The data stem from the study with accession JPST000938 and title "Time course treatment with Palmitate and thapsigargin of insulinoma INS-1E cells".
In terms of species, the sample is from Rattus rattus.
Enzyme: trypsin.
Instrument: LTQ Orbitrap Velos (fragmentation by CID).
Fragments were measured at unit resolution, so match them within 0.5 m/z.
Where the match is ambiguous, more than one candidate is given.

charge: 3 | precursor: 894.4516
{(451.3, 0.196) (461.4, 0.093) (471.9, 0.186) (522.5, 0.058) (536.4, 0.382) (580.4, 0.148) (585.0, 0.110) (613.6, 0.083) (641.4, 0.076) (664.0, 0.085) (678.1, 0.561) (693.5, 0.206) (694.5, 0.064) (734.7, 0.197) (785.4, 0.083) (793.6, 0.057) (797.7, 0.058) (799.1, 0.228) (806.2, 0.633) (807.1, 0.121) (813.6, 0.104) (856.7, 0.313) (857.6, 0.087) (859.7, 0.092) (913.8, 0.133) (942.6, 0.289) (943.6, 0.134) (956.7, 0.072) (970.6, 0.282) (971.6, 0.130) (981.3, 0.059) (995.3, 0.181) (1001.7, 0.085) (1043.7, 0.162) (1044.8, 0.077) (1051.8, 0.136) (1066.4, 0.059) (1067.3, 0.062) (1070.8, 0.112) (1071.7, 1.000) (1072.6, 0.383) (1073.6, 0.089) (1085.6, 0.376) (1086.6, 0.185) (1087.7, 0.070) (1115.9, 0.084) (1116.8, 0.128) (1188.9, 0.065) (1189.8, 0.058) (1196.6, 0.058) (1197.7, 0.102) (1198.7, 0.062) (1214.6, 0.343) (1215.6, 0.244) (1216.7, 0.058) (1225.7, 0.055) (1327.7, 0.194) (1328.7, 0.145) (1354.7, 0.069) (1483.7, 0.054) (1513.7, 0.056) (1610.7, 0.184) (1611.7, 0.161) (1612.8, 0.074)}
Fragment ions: b_7 = 1071.7 | y_13^2 = 806.2 | b_10^2 = 678.1 | b_7 isotope = 1072.6 | b_7^2 = 536.4 | y_8 = 1085.6 | y_9 = 1214.6 | b_13^2 or y_6 = 856.7 | b_6 = 942.6 | y_7 = 970.6 | y_9 isotope = 1215.6 | b_12^2 = 799.1 | y_5 = 693.5 | b_11^2 = 734.7 | y_3 = 451.3 | y_10 = 1327.7 | b_6^2 = 471.9 | y_8 isotope = 1086.6 | y_13 = 1610.7 | b_15^2 = 995.3 | y_13 isotope = 1611.7 | y_4 = 580.4 | y_10 isotope = 1328.7 | b_16^2 = 1051.8 | b_6 isotope = 943.6 | b_14^2 = 913.8 | y_7 isotope = 971.6 | b_8^2 = 585.0 | b_5 = 813.6 | b_18^2 or a_9 = 1197.7 | b_1 = 461.4 | b_17^2 = 1115.9 | b_9^2 = 613.6 | b_10 = 1354.7 | y_5 isotope = 694.5 | y_9-18 = 1196.6 | y_12 = 1513.7 | b_9 = 1225.7
Assignment: [iTRAQ8plex]-RPSPAEEPGELEDNYLEYLR (0.99)
PTMs: an iTRAQ 8-plex tag on the N-terminus | Chemical formula: C111[13C]7H181N30[15N]O40 | Mass error: +1.6 ppm | Bonds covered: 14 of 19 | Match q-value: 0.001 | From protein: FHF complex subunit HOOK-interacting protein 1B (Fhip1b, A0ABK0LEE8) | Residues the ladder does not order: P2-A5, Y18-R20